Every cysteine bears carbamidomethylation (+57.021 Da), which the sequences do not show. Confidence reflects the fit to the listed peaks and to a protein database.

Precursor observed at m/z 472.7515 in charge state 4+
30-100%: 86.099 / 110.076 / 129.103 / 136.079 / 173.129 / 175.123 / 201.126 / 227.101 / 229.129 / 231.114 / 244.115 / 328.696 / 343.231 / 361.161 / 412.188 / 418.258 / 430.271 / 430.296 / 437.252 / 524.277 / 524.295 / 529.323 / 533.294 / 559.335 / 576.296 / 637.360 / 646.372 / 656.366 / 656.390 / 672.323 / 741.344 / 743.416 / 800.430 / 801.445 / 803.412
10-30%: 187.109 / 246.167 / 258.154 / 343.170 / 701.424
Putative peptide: KQGFDLNVPGGEIDASLK
Reliability: tentative
Measured neutral mass: 1886.977 Da
Ions assigned: imm. L/I 86.099 | b7 803.412 | y4-17^2+ 201.126 | y4 418.258 | y6 646.372 | y1-18 129.103 | y5 533.294 | b6-17 672.323

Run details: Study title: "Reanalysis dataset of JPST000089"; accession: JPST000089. The sample under study is from Homo sapiens. Fibroblast protein digest analysed without prefractionation on a 2 m monolithic silica C18 capillary column, TripleTOF 5600; searched with ProteinPilot, X!Tandem and Comet against UniProt/Swiss-Prot human, 1% FDR by target-decoy. Conditions of this sample: strain: TIG-120; material: dermal fibroblast cells. The proteins underwent trypsin digestion. The experiment used TripleTOF 5600 as its mass spectrometer.